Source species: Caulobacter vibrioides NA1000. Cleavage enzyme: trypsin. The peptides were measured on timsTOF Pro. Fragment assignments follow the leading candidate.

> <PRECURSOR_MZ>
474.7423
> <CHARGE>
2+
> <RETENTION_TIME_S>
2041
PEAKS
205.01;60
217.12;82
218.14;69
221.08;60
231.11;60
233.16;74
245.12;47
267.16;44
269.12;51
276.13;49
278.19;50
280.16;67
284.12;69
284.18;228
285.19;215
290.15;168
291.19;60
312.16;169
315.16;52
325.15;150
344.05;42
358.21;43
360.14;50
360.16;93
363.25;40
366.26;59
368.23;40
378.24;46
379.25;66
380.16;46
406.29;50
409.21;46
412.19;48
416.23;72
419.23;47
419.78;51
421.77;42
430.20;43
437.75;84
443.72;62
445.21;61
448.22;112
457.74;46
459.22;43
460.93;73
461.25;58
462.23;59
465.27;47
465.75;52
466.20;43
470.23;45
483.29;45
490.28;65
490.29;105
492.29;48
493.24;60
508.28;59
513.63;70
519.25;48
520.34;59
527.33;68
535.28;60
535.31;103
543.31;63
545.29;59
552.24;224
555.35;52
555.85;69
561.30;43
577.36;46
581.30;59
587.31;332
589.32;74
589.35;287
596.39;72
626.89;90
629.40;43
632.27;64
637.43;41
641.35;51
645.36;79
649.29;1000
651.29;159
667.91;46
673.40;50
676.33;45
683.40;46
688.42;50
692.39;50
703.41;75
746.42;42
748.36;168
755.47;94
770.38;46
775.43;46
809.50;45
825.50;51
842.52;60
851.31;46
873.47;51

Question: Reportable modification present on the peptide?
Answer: No modification to report.

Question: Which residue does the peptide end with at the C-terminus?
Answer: The residue is arginine (R).

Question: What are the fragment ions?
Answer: 290.15: y2, 552.24: y4, 649.29: y5, 325.15: y5(2+), 748.36: y6, 632.27: y5-NH3, 459.22: internal VPFD

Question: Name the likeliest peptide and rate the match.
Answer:
* SLVPFDDR (confidence 0.98)

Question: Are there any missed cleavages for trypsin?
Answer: The peptide contains none.

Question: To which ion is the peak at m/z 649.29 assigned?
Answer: The ion y5 accounts for m/z 649.29: the last 5 residues (PFDDR), charge 1+.

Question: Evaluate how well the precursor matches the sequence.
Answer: The calculated value is m/z 474.7429, and the resulting error is -1.3 ppm.

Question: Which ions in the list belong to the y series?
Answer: y2, y4, y5 and y6.